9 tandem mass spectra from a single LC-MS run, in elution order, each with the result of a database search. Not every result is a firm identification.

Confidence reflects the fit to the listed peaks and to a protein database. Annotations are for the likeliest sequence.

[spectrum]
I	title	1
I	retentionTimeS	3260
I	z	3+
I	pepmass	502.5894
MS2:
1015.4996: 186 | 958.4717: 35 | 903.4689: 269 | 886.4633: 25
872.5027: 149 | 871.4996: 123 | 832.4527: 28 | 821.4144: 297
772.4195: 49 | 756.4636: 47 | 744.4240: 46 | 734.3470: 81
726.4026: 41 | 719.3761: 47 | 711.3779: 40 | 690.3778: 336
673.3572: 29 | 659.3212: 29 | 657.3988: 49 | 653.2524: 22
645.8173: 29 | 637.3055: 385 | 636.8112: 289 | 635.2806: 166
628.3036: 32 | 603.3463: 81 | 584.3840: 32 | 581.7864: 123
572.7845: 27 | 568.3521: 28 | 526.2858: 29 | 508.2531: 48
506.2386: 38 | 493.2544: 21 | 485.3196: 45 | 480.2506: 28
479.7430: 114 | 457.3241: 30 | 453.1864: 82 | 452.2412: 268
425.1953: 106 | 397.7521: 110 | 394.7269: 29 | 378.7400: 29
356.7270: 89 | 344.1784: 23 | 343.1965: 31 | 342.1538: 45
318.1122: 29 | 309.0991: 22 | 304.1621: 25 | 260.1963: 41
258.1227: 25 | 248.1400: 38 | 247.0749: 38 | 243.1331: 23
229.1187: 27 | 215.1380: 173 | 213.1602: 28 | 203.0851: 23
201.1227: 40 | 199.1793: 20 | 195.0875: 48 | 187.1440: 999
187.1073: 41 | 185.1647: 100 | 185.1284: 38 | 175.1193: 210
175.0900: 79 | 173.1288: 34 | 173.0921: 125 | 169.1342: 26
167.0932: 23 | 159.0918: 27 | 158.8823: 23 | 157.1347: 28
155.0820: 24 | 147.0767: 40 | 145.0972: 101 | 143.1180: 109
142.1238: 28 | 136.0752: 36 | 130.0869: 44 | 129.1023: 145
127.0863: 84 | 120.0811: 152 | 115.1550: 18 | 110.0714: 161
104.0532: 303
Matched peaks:
175.1193 → y1 +R
304.1621 → y2 +E
603.3463 → y5 +VTV
690.3778 → y6 +S
821.4144 → y7 +M
958.4717 → y8 +H
479.7430 → y8(2+)
1015.4996 → y9 +G
508.2531 → y9(2+)
581.7864 → y10(2+) +F
645.8173 → y11(2+) +Q
215.1380 → b2 +TL
343.1965 → b3 +Q
673.3572 → y6-NH3
572.7845 → y10-H2O(2+)
636.8112 → y11-H2O(2+)
637.3055 → y11-NH3(2+)
187.1440 → a2
167.0932 → int GH-CO
173.1288 → int VT-CO
187.1073 → int SV
195.0875 → int GH
201.1227 → int VT
229.1187 → int VE
342.1538 → int FGH
104.0532 → immonium M
110.0714 → immonium H
120.0811 → immonium F
Leading candidate: TLQFGHMSVTVER picked at isotope +1
How sure: strong
Monoisotopic mass: 1503.7504 Da; Intensity explained: 54%; Protein's organism: Homo sapiens; Measured neutral mass: 1504.746 Da (M+1 peak); Stretches of unproven order: T1-L2, V9-V11

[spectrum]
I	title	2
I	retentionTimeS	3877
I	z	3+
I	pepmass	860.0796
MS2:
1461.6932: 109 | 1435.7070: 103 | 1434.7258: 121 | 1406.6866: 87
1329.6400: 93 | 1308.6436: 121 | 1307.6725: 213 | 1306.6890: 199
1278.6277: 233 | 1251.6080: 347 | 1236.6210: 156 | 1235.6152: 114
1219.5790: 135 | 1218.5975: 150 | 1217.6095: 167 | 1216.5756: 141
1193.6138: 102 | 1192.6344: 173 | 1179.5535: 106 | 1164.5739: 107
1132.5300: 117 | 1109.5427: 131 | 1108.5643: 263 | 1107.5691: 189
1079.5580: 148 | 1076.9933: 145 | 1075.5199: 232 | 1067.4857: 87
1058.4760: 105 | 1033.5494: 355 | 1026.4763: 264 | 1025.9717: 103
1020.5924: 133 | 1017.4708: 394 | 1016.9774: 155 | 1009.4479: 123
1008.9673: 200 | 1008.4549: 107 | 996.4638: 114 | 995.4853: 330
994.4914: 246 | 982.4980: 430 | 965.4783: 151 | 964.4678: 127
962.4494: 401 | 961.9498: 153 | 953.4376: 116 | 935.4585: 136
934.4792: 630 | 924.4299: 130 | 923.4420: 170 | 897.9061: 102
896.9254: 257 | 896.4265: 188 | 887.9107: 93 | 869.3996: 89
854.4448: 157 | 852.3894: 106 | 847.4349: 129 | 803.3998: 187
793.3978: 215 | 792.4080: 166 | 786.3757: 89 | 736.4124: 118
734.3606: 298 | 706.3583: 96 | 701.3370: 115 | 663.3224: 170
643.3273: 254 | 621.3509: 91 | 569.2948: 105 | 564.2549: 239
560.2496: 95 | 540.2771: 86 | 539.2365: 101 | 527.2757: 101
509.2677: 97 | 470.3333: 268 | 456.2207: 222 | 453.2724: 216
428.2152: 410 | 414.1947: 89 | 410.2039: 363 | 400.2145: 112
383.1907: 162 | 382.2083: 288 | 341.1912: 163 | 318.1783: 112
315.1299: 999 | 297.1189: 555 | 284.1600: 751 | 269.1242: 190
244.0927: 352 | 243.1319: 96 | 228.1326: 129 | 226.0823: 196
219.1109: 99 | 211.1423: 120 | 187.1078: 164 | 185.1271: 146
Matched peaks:
341.1912 → y3 +GHK
456.2207 → y4 +N(deam)
569.2948 → y5 +L
706.3583 → y6 +H
793.3978 → y7 +S
924.4299 → y8 +M
995.4853 → y9 +A
1108.5643 → y10 +L
1236.6210 → y11 +Q
1307.6725 → y12 +A
1435.7070 → y13 +Q
896.9254 → y17(2+)
962.4494 → y18(2+) +M
1026.4763 → y19(2+) +Q
1132.5300 → y21(2+) +LV
244.0927 → b2 +EN
315.1299 → b3 +A
428.2152 → b4 +L
527.2757 → b5 +V
786.3757 → b7 +QM
1216.5756 → b23(2+)
1218.5975 → y11-H2O
1219.5790 → y11-NH3
852.3894 → y16-H2O(2+)
887.9107 → y17-H2O(2+)
953.4376 → y18-H2O(2+)
1017.4708 → y19-H2O(2+)
1067.4857 → y20-NH3(2+)
226.0823 → b2-H2O
297.1189 → b3-H2O
410.2039 → b4-H2O
509.2677 → b5-H2O
996.4638 → b19-H2O(2+)
Leading candidate: ENALVQMADGNQAQLAMSHLN(deam)GHK
How sure: strong
Not ruled out: ENALVQMADGNQAQLAMSHLNGHK picked at isotope +1 - very weak
Monoisotopic mass: 2577.2064 Da; Precursor error: +4.1 ppm; Intensity explained: 39%; Protein's organism: Homo sapiens; Measured neutral mass: 2577.217 Da; Stretches of unproven order: E1-N2, A8-N11, G22-H23

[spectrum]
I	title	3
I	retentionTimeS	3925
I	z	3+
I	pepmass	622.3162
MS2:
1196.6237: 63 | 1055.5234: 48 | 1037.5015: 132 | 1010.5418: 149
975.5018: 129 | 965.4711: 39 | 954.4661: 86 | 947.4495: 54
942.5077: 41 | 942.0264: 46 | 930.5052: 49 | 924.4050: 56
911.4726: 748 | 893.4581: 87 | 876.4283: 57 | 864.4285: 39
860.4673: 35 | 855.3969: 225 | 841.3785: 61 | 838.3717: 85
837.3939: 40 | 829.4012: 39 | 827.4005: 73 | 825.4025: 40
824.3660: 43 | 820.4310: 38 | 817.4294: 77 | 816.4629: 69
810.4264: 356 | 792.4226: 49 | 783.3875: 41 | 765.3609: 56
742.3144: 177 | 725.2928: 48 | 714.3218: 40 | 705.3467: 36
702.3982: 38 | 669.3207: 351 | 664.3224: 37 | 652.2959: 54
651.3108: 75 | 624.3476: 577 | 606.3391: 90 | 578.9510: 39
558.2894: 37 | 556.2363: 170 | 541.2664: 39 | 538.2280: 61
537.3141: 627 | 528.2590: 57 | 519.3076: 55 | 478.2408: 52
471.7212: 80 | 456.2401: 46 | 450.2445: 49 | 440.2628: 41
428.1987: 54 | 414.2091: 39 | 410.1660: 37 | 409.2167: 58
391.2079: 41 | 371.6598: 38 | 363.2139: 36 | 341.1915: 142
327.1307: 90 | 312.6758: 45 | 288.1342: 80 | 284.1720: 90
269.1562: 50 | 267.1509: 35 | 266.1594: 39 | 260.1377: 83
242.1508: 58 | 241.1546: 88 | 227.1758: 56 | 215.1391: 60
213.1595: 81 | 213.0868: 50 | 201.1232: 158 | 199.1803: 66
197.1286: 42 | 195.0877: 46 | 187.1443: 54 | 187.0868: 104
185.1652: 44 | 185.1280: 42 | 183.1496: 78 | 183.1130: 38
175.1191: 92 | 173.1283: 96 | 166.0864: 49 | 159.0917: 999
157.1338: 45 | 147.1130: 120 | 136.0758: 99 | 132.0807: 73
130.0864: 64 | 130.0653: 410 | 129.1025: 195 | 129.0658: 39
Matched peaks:
147.1130 → y1 +K
284.1720 → y2 +H
341.1915 → y3 +G
440.2628 → y4 +V
537.3141 → y5 +P
269.1562 → y5(2+)
624.3476 → y6 +S
312.6758 → y6(2+)
810.4264 → y7 +W
911.4726 → y8 +T
456.2401 → y8(2+)
1010.5418 → y9 +V
1196.6237 → y10 +W
876.4283 → y15(2+)
541.2664 → b5
669.3207 → b6 +Q
855.3969 → b7 +W
954.4661 → b8 +V
1055.5234 → b9 +T
129.1025 → y1-H2O
130.0864 → y1-NH3
266.1594 → y2-H2O
606.3391 → y6-H2O
792.4226 → y7-H2O
893.4581 → y8-H2O
651.3108 → b6-H2O
652.2959 → b6-NH3
837.3939 → b7-H2O
838.3717 → b7-NH3
1037.5015 → b9-H2O
183.1496 → a2
827.4005 → a7
173.1283 → int VT-CO
183.1130 → int VT-H2O
195.0877 → int GH
197.1286 → int PV
201.1232 → int VT
213.0868 → int PN(deam)
260.1377 → int TW-CO
288.1342 → int TW
327.1307 → int PN(deam)N
391.2079 → int PVGH
556.2363 → int PN(deam)NTQ
742.3144 → int PN(deam)NTQW
159.0917 → immonium W
Leading candidate: IPN(deam)NTQWVTWSPVGHK
How sure: weak
Not ruled out: IPNN(deam)TQWVTWSPVGHK - weak
Protein's organism: Homo sapiens; Measured neutral mass: 1863.927 Da

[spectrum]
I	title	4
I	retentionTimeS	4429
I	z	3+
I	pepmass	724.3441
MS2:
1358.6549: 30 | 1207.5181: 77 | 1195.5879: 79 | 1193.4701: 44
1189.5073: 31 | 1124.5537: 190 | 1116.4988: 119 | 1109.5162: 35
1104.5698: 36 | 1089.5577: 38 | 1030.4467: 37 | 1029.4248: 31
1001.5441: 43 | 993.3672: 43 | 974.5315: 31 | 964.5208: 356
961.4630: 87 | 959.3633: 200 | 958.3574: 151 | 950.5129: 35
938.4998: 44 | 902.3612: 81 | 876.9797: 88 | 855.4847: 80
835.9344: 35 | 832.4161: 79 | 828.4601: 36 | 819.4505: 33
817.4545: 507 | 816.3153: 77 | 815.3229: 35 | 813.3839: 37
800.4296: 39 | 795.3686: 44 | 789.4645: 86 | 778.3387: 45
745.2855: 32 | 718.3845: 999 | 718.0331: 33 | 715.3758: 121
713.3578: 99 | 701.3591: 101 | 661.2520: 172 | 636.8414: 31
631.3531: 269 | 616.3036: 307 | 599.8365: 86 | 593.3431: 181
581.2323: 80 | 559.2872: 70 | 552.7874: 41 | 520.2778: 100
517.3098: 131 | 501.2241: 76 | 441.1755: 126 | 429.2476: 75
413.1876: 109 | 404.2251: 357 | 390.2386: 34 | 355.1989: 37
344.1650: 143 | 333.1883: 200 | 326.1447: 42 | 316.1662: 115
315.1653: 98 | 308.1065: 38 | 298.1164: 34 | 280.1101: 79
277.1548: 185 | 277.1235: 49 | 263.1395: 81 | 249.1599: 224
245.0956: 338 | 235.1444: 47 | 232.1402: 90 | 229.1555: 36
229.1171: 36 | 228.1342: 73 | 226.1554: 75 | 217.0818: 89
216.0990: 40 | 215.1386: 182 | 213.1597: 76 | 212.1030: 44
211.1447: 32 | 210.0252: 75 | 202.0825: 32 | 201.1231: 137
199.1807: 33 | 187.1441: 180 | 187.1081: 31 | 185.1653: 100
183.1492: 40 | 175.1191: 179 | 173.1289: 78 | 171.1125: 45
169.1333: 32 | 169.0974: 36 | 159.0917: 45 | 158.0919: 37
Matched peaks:
175.1191 → y1 +R
232.1402 → y2 +G
333.1883 → y3 +T
404.2251 → y4 +A
517.3098 → y5 +L
631.3531 → y6 +N
718.3845 → y7 +S
817.4545 → y8 +V
964.5208 → y9 +F
1124.5537 → y10 +C(cam)
1195.5879 → y11 +A
1358.6549 → y12 +Y
215.1386 → b2 +IT
158.0919 → y1-NH3
701.3591 → y7-NH3
800.4296 → y8-NH3
795.3686 → b8-H2O
1030.4467 → b10-NH3
187.1441 → a2
169.0974 → int VS-H2O
187.1081 → int VS
202.0825 → int SN
212.1030 → int PN
228.1342 → int NL
280.1101 → int C(cam)F-CO
308.1065 → int C(cam)F
315.1653 → int SNL
326.1447 → int PNN
441.1755 → int PNNN(deam)
Leading candidate: ITPNNN(deam)GTYAC(cam)FVSNLATGR
How sure: moderate
Not ruled out: ITPNN(deam)NGTYAC(cam)FVSNLATGR - very weak; ITPN(deam)NNGTYAC(cam)FVSNLATGR - very weak
Protein's organism: Homo sapiens; Measured neutral mass: 2170.010 Da

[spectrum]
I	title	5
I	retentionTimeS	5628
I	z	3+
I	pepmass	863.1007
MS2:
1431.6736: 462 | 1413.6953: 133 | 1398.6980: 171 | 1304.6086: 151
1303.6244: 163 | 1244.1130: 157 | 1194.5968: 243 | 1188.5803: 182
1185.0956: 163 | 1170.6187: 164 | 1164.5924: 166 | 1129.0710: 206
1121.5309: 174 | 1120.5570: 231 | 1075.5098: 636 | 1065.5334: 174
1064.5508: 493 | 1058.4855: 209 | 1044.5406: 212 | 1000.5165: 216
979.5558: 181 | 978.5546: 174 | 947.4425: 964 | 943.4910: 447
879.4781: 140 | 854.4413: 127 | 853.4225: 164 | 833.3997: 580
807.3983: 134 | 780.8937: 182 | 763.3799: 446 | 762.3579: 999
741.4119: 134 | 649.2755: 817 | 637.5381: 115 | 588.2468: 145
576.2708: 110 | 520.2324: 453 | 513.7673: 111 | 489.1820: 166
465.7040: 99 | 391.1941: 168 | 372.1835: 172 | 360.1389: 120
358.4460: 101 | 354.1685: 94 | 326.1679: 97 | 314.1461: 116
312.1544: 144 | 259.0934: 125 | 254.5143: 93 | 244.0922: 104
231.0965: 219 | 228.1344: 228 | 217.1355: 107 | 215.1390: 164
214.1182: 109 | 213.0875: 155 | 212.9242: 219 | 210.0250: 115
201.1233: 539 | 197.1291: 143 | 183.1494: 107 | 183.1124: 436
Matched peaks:
391.1941 → y3 +SER
520.2324 → y4 +E
649.2755 → y5 +E
762.3579 → y6 +L
833.3997 → y7 +A
947.4425 → y8 +N
1075.5098 → y9 +Q
1188.5803 → y10 +L
1303.6244 → y11 +D
1431.6736 → y12 +Q
943.4910 → y16(2+)
1064.5508 → y18(2+) +EI
1129.0710 → y19(2+) +E
1244.1130 → y21(2+) +TE
201.1233 → b2 +VT
588.2468 → b5 +EEE
1398.6980 → b12
465.7040 → y8-NH3(2+)
1058.4855 → y9-NH3
1120.5570 → y19-NH3(2+)
1185.0956 → y20-NH3(2+)
183.1124 → b2-H2O
312.1544 → b3-H2O
213.0875 → int TE-H2O
214.1182 → int NV
228.1344 → int IN
231.0965 → int TE
244.0922 → int QD
259.0934 → int EE
314.1461 → int QNA
360.1389 → int TEE
489.1820 → int TEEE
Leading candidate: VTEEEINVLKQDLQNALEESER picked at isotope +1
How sure: strong
Monoisotopic mass: 2585.2821 Da; Intensity explained: 67%; Protein's organism: Homo sapiens; Measured neutral mass: 2586.280 Da (M+1 peak); Stretches of unproven order: N7-K10, S20-R22

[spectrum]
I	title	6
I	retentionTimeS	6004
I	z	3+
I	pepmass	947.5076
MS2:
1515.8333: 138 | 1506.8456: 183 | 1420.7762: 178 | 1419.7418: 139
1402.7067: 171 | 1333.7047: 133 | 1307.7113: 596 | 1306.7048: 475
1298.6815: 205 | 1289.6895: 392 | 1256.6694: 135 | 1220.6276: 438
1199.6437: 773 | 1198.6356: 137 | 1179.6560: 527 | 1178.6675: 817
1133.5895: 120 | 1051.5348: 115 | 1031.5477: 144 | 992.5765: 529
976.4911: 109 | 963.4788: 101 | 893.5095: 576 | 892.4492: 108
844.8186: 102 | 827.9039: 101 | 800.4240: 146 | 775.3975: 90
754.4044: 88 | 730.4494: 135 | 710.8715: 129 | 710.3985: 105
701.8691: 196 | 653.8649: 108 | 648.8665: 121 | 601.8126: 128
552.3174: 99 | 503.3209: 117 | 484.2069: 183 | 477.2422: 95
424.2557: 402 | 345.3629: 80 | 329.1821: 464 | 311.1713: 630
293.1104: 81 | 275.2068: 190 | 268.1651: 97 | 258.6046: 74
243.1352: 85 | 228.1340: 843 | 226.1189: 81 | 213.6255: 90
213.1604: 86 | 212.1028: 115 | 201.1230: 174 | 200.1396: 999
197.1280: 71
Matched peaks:
275.2068 → y2 +KK
503.3209 → y4 +LD
730.4494 → y6 +NI
893.5095 → y7 +Y
992.5765 → y8 +V
1178.6675 → y9 +W
1306.7048 → y10 +Q
653.8649 → y10(2+)
710.3985 → y11(2+) +I
1506.8456 → y12 +S
1199.6437 → y20(2+)
228.1340 → b2 +NI
329.1821 → b3 +T
1133.5895 → b10
1220.6276 → b11 +S
1333.7047 → b12 +L
710.8715 → b13(2+) +S
1289.6895 → y10-NH3
311.1713 → b3-H2O
424.2557 → b4-H2O
601.8126 → b11-H2O(2+)
1402.7067 → b13-H2O
701.8691 → b13-H2O(2+)
1515.8333 → b14-H2O
200.1396 → a2
201.1230 → int SL
243.1352 → int LE
477.2422 → int PHLE
1307.7113 → y10 13C
Leading candidate: NITLPHLESQSLSIQWVYNILDKK picked at isotope +1
How sure: moderate
Not ruled out: NITLPHLESQSLSIQ(deam)WVYNILDKK - very weak
Protein's organism: Homo sapiens; Measured neutral mass: 2839.501 Da (M+1 peak)

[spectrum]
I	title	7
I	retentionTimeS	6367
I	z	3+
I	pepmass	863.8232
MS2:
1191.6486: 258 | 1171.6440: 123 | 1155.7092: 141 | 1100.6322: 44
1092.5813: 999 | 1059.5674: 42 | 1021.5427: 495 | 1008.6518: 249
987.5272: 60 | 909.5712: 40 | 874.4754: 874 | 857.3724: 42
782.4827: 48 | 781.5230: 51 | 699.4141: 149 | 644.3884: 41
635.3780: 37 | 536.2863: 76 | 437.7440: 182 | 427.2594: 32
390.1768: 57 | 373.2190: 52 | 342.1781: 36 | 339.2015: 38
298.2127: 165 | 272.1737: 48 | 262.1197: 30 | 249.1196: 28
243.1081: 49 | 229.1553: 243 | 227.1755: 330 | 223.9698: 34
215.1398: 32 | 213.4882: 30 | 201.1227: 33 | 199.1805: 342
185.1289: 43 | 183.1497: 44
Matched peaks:
272.1737 → y2 +PR
373.2190 → y3 +T
536.2863 → y4 +Y
874.4754 → y7 +PLQ
437.7440 → y7(2+)
1021.5427 → y8 +F
1092.5813 → y9 +A
1191.6486 → y10 +V
227.1755 → b2 +IL
298.2127 → b3 +A
781.5230 → b7
909.5712 → b9 +GA
1008.6518 → b10 +V
1155.7092 → b11 +F
635.3780 → b12(2+) +N
699.4141 → b13(2+) +Q
199.1805 → a2
185.1289 → int LA
243.1081 → int NQ
262.1197 → int FN
339.2015 → int PLQ
342.1781 → int NQV
390.1768 → int FNQ
Leading candidate: ILALEKLGAVFNQVAFPLQYTPR picked at isotope +1
How sure: strong
Monoisotopic mass: 2587.4526 Da; Intensity explained: 84%; Protein's organism: Homo sapiens; Measured neutral mass: 2588.448 Da (M+1 peak); Stretches of unproven order: L4-L7, G8-A9, P17-Q19, P22-R23

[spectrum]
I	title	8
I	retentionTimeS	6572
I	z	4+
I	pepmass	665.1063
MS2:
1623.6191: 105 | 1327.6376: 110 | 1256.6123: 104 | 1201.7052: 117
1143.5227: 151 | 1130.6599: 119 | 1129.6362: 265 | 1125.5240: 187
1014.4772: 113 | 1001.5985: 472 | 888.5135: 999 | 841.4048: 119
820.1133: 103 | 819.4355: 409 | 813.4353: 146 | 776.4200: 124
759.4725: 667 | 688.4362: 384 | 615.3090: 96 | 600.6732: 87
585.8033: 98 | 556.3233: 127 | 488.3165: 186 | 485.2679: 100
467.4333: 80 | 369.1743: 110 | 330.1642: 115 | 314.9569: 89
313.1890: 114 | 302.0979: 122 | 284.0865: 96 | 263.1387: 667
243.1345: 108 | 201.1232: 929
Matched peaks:
488.3165 → y5
688.4362 → y7 +SL
759.4725 → y8 +A
888.5135 → y9 +E
1001.5985 → y10 +L
776.4200 → y22(3+)
819.4355 → y23(3+) +E
201.1232 → b2 +SL
330.1642 → b3 +E
556.3233 → y11-H2O(2+)
369.1743 → b4-H2O
243.1345 → int LE
284.0865 → int EGD-H2O
302.0979 → int EGD
313.1890 → int QIA
485.2679 → int LKDQ
Leading candidate: SLEGDLEDLKDQIAQLEASLAAAKK picked at isotope +1
How sure: strong
Monoisotopic mass: 2655.3967 Da; Intensity explained: 65%; Protein's organism: Homo sapiens; Measured neutral mass: 2656.396 Da (M+1 peak); Stretches of unproven order: S1-L2, G4-Q15, S19-L20, A21-K25

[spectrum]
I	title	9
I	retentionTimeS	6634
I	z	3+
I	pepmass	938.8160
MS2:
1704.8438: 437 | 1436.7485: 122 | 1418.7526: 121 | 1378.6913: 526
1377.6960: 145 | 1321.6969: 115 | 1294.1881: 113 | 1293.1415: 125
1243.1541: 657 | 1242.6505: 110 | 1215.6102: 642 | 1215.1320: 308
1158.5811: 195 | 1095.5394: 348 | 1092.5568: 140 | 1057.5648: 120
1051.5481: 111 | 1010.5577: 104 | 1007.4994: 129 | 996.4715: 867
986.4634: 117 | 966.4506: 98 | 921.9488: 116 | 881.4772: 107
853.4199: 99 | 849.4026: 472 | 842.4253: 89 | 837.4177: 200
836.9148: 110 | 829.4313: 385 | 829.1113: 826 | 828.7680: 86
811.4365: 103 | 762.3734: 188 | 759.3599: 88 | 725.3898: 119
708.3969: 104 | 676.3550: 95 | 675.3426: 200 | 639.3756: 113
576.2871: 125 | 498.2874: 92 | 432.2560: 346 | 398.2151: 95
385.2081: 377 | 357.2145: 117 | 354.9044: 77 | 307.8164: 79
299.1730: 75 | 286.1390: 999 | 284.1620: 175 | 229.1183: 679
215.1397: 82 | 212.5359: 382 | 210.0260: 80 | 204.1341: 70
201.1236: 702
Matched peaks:
432.2560 → y4
675.3426 → y7 +GAD
762.3734 → y8 +S
849.4026 → y9 +S
996.4715 → y10 +F
1095.5394 → y11 +V
1378.6913 → y13 +PW
1704.8438 → y16 +PTQ
1158.5811 → y21(2+)
1215.1320 → y22(2+) +L
1293.1415 → y24(2+) +GV
229.1183 → b2 +DL
286.1390 → b3 +G
385.2081 → b4 +V
498.2874 → b5 +L
986.4634 → y18-NH3(2+)
1092.5568 → y20-NH3(2+)
201.1236 → a2
357.2145 → a4
398.2151 → int IFH
Leading candidate: DLGVLDVIFHPTQPWVFSSGADGTVR picked at isotope +1
How sure: strong
Monoisotopic mass: 2812.4184 Da; Intensity explained: 53%; Protein's organism: Homo sapiens; Measured neutral mass: 2813.426 Da (M+1 peak); Stretches of unproven order: D1-L2, D6-H10, P11-Q13, P14-W15, G20-D22, G23-R26

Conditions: Origin (species): Homo sapiens. Sample conditions: material: lung tissue; clinical group: lung adenocarcinoma tumor; method: nanoLC-MS/MS, Q Exactive Plus, data-dependent, label-free. The digesting enzyme was trypsin. Fragmentation: HCD.